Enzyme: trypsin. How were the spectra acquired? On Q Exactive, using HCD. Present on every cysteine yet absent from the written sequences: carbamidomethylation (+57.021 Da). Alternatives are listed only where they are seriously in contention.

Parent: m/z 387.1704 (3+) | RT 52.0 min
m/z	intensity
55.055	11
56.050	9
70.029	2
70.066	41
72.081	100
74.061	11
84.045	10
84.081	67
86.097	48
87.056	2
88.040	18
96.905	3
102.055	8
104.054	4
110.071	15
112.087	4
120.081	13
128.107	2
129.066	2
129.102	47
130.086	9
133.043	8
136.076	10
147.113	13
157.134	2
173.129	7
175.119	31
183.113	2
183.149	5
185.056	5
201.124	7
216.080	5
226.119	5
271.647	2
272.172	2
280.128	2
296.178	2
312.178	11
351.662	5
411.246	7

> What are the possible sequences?
DNEVCMVHR
Probability: 0.98

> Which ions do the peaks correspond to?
[(72.081, "V immonium"), (84.045, "E-H2O immonium"), (87.056, "N immonium"), (88.040, "a1"), (102.055, "E immonium"), (104.054, "M immonium"), (110.071, "H immonium"), (112.087, "R-NH3 immonium"), (133.043, "C(cam) immonium"), (175.119, "y1"), (271.647, "y4++"), (312.178, "y2"), (351.662, "y5++"), (411.246, "y3")]